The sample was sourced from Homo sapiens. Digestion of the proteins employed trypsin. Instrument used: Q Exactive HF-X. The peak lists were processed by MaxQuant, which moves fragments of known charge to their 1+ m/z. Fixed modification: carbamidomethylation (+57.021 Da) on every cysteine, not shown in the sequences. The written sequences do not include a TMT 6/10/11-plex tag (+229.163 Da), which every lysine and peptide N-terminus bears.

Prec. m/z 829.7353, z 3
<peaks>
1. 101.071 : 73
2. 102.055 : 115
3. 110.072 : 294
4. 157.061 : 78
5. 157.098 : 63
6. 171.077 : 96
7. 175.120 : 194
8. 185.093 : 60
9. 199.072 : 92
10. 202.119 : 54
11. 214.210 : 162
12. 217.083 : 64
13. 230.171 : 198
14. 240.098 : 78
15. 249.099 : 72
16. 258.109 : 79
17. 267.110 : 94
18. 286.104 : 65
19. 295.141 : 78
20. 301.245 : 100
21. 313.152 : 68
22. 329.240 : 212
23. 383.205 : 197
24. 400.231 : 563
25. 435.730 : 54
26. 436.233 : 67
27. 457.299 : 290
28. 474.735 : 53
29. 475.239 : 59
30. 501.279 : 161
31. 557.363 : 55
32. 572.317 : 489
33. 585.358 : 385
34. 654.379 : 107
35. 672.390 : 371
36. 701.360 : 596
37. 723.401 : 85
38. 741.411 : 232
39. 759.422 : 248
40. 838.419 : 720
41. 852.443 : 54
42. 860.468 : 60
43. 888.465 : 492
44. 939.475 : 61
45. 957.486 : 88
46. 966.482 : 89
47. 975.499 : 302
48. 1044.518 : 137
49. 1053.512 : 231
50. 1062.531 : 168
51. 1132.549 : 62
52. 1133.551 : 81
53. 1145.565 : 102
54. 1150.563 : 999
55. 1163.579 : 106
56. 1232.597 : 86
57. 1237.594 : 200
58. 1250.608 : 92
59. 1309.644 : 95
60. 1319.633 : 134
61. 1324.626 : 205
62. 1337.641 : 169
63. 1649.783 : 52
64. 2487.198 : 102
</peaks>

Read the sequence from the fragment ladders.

Precursor: m/z 829.7353; charge: 3+; neutral mass: 2486.184 Da.

y series, C-terminal residue first, counted from water plus a proton (19.018):
y1 175.120: +156.102 = R
y? 400.231: +225.111 = perhaps P + Q (order unknown)
y? 501.279: +101.048 = T
y? 572.317: +71.038 = A
y? 701.360: +129.043 = E
y? 838.419: +137.059 = H
y? 966.482: +128.063 = Q
y? 1053.512: +87.030 = S
y? 1150.563: +97.051 = P
y? 1237.594: +87.031 = S
y? 1324.626: +87.032 = S
From the last y ion to the whole peptide (MH+): 1162.57 = a gap of unknown composition

In the b series, reading runs from the N-terminus and begins at a proton (1.007):
b1 329.240: +328.233 = V with the terminal +229.16
b2 457.299: +128.059 = Q
b3 585.358: +128.059 = Q
b4 672.390: +87.032 = S
b5 759.422: +87.032 = S
b6 888.465: +129.043 = E
b7 975.499: +87.034 = S
b8 1062.531: +87.032 = S
b9 1163.579: +101.048 = T
b10 1250.608: +87.029 = S
b11 1337.641: +87.033 = S
b? 1649.783: +312.142 = a gap of unknown composition

That gives VQQSSESSTSSPSQHEAT<gap 225.111>R; these steps do not settle the rest.

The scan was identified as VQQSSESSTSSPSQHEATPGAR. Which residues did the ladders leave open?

225.111: PGA, 225.111 by calculation
Its calculated mass is 2486.184 Da, and the precursor gives 2486.184.

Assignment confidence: firm
Peak identities:
Q immonium: 101.071
E immonium: 102.055
H immonium: 110.072
int(SP-CO): 157.098
y1: 175.120
int(SP): 185.093
int(SE-H2O): 199.072
int(SE): 217.083
tag ion: 230.171
int(HE-H2O): 249.099
int(HE): 267.110
int(PSQ-H2O): 295.141
a1: 301.245
int(PSQ): 313.152
b1: 329.240
y4-NH3: 383.205
y4: 400.231
b2: 457.299
y9-H2O++: 474.735
y9-H2O++ 13C: 475.239
y5: 501.279
a3: 557.363
y6: 572.317
b3: 585.358
b4-H2O: 654.379
b4: 672.390
y7: 701.360
b5-H2O: 741.411
b5: 759.422
y8: 838.419
a6: 860.468
b6: 888.465
b7-H2O: 957.486
y9: 966.482
b7: 975.499
b8-H2O: 1044.518
y10: 1053.512
b8: 1062.531
y11-H2O: 1132.549
y11-H2O 13C: 1133.551
b9-H2O: 1145.565
y11: 1150.563
b9: 1163.579
b10-H2O: 1232.597
y12: 1237.594
b10: 1250.608
a11: 1309.644
b11-H2O: 1319.633
y13: 1324.626
b11: 1337.641
b14: 1649.783
p: 2487.198